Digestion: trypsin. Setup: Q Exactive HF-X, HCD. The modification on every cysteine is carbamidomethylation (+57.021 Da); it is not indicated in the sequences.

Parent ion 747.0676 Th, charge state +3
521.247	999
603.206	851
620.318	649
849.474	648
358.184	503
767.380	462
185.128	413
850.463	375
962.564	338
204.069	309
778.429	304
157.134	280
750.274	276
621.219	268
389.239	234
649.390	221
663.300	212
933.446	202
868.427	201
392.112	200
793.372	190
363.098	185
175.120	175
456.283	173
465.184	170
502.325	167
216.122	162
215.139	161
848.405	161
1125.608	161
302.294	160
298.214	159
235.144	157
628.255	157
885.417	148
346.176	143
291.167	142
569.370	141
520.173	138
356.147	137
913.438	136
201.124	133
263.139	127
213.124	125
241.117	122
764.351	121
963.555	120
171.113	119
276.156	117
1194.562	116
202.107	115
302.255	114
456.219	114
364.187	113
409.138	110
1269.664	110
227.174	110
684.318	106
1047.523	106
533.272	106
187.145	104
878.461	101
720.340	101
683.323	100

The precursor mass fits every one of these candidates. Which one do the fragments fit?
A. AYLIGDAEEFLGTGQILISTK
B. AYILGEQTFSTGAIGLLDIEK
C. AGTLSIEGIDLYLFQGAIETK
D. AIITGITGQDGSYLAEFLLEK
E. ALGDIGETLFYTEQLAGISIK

It is D, AIITGITGQDGSYLAEFLLEK.

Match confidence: 99%
What each peak is: 157.134 is a_2, 185.128 is b_2, 276.156 is y_2, 298.214 is b_3, 346.176 is int SYL-H2O, 364.187 is int SYL, 389.239 is y_3, 456.283 is b_5, 502.325 is y_4, 569.370 is b_6, 649.390 is y_5, 778.429 is y_6, 849.474 is y_7, 962.564 is y_8, 1125.608 is y_9, 1269.664 is y_11